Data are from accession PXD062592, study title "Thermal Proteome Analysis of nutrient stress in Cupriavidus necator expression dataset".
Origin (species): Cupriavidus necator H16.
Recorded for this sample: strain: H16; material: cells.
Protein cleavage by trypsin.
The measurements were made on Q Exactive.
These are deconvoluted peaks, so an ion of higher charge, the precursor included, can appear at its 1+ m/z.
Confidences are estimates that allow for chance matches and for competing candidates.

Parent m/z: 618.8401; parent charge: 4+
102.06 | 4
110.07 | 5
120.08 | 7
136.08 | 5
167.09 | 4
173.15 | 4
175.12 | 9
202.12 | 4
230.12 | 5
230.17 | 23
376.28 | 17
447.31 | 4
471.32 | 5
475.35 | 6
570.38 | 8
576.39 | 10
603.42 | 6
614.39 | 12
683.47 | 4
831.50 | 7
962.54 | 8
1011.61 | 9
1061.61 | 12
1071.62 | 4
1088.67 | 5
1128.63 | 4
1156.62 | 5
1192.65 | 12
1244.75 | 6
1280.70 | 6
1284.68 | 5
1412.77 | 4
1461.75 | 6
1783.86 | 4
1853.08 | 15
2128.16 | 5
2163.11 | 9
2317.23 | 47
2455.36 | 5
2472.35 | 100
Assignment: unknown